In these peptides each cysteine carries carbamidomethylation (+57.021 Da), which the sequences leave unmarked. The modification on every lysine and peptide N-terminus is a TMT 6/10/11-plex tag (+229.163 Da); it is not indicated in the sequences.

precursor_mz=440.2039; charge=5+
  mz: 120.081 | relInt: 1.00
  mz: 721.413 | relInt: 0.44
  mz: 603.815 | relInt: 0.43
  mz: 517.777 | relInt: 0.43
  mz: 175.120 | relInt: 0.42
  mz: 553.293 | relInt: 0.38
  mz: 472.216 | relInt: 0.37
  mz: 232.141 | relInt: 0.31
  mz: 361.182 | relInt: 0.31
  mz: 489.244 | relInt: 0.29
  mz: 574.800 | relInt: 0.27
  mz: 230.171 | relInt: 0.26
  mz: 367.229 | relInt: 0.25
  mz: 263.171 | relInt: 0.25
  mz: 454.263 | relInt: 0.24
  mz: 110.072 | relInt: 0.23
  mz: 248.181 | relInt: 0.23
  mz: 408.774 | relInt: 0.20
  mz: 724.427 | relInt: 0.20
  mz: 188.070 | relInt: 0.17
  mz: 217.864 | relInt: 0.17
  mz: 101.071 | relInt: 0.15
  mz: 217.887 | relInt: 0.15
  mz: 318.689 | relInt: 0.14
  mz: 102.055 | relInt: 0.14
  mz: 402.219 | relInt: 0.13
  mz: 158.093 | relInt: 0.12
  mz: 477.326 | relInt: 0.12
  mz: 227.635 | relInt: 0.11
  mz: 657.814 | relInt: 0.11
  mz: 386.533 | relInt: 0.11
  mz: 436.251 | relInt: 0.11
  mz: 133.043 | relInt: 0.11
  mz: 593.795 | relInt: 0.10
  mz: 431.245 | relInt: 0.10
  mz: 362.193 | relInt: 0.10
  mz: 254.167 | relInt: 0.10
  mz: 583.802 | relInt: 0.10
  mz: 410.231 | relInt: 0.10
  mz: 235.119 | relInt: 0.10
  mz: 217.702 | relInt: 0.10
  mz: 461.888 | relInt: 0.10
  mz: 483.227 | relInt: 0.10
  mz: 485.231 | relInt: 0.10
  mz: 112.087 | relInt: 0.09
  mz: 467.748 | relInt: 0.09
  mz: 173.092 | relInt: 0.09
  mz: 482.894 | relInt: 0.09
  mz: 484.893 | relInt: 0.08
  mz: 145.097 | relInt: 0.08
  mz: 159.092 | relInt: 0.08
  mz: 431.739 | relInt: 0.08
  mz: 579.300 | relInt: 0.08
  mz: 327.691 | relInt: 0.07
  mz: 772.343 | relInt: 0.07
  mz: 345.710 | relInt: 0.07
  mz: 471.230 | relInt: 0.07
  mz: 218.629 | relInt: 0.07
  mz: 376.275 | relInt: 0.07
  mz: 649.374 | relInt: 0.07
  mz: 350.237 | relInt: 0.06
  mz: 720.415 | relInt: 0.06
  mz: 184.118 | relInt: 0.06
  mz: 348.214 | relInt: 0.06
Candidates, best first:
* HVCTSHPHECSFQEGR - fairly high
PTMs: only the fixed ones
Chemical formula: C88[13C]4H138N29[15N]O29S2
Theoretical neutral mass: 2195.9792 Da
Precursor error: +1.8 ppm
Cleavages seen: 6 of 15
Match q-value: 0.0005
Source protein: Plexin-A3 (Plxna3, D3ZPX4)
Residues: 662-677
Organism: Rattus norvegicus
Measured neutral mass: 2195.983 Da
Order not fixed by the main ion series: V2-E9, C10-F12
Identified fragments: imm(F) = 120.081 | y1+ = 175.120 | y4-NH3+ = 472.216 | y2+ = 232.141 | y3+ = 361.182 | y4+ = 489.244 | tag ion = 230.171 | b1+ = 367.229 | imm(H) = 110.072 | imm(Q) = 101.071 | imm(E) = 102.055 | y1-NH3+ = 158.093 | b9++ = 657.814 | imm(C(cam)) = 133.043 | imm(R-NH3) = 112.087 | b11-H2O++ = 772.343 | y4-H2O+ = 471.230 | b1++ = 184.118

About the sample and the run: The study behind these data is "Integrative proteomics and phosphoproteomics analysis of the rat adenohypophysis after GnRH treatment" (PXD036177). Sample organism: Rattus norvegicus. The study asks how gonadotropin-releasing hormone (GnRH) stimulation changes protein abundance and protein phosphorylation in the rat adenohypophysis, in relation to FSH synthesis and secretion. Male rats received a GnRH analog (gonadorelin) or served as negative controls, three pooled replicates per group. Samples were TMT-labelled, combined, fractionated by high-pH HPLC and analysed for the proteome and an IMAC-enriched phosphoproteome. Digested with trypsin. The peptide ions were fragmented by HCD; the mass spectrometer was Q Exactive HF.